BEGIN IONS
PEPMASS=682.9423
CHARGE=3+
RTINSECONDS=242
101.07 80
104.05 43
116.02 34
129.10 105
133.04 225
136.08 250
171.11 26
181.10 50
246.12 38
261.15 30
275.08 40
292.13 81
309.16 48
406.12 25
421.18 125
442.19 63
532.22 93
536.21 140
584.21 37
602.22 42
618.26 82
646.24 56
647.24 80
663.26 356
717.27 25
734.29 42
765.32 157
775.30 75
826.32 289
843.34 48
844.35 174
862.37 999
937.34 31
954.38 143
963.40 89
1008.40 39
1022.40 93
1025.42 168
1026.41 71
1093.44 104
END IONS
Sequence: KENC(+57.02)MYQAC(+57.02)PTQDC(+57.02)NK
Probability: 0.99
Molecular formula: C80H127N25O30S4 | Explained intensity: 87% | Backbone bonds with an ion: 10 of 15 | Order not fixed by the main ion series: K1-C4, T11-Q12, N15-K16
Peak identities: 261.15 y_2 +NK, 421.18 y_3 +C(+57.02), 536.21 y_4 +D, 765.32 y_6 +TQ, 862.37 y_7 +P, 1022.40 y_8 +C(+57.02), 1093.44 y_9 +A, 532.22 b_4, 663.26 b_5 +M, 826.32 b_6 +Y, 954.38 b_7 +Q, 1025.42 b_8 +A, 129.10 y_1-H2O, 647.24 y_5-NH3, 844.35 y_7-H2O, 646.24 b_5-NH3, 937.34 b_7-NH3, 1008.40 b_8-NH3, 584.21 b_9-H2O++, 275.08 internal NC(+57.02), 292.13 internal YQ, 406.12 internal NC(+57.02)M, 442.19 internal PTQD, 602.22 internal PTQDC(+57.02), 101.07 imm Q, 104.05 imm M, 133.04 imm C(cam), 136.08 imm Y

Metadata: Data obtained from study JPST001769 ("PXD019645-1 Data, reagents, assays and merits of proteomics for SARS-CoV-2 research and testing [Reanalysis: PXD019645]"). Digestion of the proteins employed trypsin. MS/MS acquired on Orbitrap Fusion Lumos.